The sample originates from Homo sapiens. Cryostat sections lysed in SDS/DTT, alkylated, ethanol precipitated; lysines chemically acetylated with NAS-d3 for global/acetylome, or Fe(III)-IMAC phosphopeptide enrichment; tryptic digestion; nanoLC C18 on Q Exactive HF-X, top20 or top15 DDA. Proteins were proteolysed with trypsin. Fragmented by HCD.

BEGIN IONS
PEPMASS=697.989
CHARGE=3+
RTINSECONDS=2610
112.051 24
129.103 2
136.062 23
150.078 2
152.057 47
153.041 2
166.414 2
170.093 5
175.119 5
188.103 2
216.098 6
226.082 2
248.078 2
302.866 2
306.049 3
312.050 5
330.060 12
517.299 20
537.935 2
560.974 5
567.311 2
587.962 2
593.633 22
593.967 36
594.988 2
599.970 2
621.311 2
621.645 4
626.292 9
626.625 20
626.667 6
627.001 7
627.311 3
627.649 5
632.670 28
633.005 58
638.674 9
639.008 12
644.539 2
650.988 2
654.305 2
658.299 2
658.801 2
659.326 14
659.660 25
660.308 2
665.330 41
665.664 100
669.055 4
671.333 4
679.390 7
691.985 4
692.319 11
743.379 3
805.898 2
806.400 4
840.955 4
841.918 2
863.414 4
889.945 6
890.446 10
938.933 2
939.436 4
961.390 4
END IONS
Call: GGTPAGS(ph)ARGS(ph)PTRPNPPVR 0.90
Elemental formula: C80H136N30O32P2; Protein: Dihydropyrimidinase-related protein 3 (DPYSL3, Q14195); Residues the ladder does not order: G1-T3, P4-S11, P12-R14, P15-V19
Marked peaks:
665.33 → precursor-H3PO4 3+
517.30 → y9 2+
626.63 → y17 3+ iso1
692.32 → precursor-NH3 3+
890.45 → y17-H3PO4 2+ iso1
626.29 → y17 3+
679.39 → y6
889.95 → y17-H3PO4 2+
216.10 → b3
175.12 → y1
691.99 → precursor-H2O 3+
961.39 → b11-H3PO4
939.44 → y17 2+ iso1
188.10 → a3
658.80 → b14-H3PO4 2+ iso1
805.90 → y15-H3PO4 2+
658.30 → b14-H3PO4 2+
938.93 → y17 2+